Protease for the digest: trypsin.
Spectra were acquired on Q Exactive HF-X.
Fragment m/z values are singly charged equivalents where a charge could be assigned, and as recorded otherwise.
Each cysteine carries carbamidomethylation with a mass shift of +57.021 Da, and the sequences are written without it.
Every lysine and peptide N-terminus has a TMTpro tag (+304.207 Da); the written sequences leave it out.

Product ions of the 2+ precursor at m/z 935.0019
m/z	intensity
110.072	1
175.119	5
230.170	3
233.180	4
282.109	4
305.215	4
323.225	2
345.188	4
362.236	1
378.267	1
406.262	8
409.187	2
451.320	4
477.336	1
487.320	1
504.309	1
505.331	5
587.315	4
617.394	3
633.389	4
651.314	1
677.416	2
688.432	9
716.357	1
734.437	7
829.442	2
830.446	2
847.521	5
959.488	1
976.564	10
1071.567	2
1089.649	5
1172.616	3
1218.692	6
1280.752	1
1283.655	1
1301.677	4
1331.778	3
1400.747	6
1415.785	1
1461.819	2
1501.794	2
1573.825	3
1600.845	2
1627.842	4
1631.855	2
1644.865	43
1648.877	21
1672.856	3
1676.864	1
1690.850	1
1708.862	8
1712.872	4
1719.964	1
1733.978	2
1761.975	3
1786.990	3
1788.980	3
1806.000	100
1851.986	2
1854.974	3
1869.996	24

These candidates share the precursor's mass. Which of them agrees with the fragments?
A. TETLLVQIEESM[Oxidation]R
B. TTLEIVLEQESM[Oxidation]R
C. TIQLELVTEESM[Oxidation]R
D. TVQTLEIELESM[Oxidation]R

D - TVQTLEIELESM[Oxidation]R. The b and y ions that match come to 5 for A, 4 for B, 4 for C and 12 for D.

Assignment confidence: 99%
Identified fragments: y1 = 175.12, whole tag = 305.22, y3-CH4SO = 345.19, a1 = 378.27, b1 = 406.26, y3 = 409.19, a2 = 477.34, b2-H2O = 487.32, b2 = 505.33, y5-CH4SO = 587.32, b3 = 633.39, y5 = 651.31, y6-CH4SO = 716.36, b4 = 734.44, y7-CH4SO = 829.44, b5 = 847.52, b6 = 976.56, y9-CH4SO = 1071.57, b7 = 1089.65, y10-CH4SO = 1172.62, b8 = 1218.69, b9 = 1331.78, b12-H2O = 1676.86